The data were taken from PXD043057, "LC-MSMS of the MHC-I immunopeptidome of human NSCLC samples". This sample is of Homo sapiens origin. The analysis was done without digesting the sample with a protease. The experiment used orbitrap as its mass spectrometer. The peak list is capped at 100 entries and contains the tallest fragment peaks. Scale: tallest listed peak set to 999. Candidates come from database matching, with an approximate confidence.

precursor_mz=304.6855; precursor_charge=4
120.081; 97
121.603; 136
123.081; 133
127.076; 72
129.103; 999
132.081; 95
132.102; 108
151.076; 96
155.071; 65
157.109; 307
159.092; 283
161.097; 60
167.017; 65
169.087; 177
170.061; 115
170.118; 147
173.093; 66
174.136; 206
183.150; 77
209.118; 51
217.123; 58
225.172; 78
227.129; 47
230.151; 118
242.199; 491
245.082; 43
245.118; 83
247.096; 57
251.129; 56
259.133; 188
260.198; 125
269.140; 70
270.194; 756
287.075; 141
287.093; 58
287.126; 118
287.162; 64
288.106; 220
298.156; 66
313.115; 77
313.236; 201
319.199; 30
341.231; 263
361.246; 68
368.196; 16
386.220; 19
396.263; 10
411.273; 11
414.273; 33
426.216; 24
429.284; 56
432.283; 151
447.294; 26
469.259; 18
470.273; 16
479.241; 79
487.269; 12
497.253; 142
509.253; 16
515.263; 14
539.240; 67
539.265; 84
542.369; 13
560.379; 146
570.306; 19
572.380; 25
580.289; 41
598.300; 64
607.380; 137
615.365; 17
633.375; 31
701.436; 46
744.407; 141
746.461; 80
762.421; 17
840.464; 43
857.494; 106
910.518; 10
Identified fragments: 132.10 y1 | 260.20 y2 | 361.25 y3 | 432.28 y4 | 560.38 y5 | 746.46 y6 | 270.19 b2 | 341.23 b3 | 470.27 b4 | 414.27 y4-H2O | 542.37 y5-H2O | 857.49 y7-H2O | 227.13 b4-NH3^2 | 242.20 a2 | 313.24 a3 | 386.22 int(WKA) | 429.28 int(KATK) | 487.27 int(WKAT) | 515.26 int(AEWK) | 159.09 imm(W)
Best candidate: RLAEWKATKL, probability 0.99
Modified residues: none | Matched intensity: 35% | Bond coverage: 8 of 9 | From protein: Phosducin-like protein 3 (PDCL3, Q9H2J4) | Organism: Homo sapiens | Order taken from the database: R1-L2